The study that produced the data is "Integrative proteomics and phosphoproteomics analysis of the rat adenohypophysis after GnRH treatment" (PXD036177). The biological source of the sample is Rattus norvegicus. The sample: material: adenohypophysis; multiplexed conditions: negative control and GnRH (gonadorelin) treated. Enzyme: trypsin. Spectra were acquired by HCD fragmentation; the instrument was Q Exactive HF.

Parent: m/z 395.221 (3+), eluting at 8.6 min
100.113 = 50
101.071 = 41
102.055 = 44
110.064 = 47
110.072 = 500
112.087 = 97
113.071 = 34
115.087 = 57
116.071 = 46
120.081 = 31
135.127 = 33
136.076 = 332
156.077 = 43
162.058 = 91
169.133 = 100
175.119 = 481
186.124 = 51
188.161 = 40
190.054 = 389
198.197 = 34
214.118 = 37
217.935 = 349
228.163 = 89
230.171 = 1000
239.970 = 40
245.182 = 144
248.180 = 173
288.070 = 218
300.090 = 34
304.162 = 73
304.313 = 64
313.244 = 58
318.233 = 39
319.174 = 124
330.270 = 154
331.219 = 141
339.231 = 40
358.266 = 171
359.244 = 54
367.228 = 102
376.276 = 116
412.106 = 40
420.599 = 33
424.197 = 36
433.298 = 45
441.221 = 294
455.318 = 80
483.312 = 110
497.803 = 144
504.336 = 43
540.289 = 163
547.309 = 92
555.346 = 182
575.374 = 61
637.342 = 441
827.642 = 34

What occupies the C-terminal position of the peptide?
Arginine, symbol R.

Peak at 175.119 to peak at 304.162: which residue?
The interval measures 129.043 and matches glutamate (E), residue mass 129.043.

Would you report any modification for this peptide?
Yes (acetylation on the N-terminus, oxidation on M1 and a TMT 6/10/11-plex tag on K2).

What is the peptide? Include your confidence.
[Acetyl]-M[Oxidation]K[TMT6plex]PVHER
Estimated probability: 0.99
Next best: none found

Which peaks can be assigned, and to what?
y1 175.12
y2 304.16
y3 441.22
y4 540.29
y5 637.34
y5 2+ 319.17
y6 2+ 497.80
b1 190.05
b2 547.31
y3-NH3 424.20
b2-CH4SO 483.31
a1 162.06
imm(E) 102.06
imm(H) 110.07
imm(R-NH3) 112.09
intact tag 230.17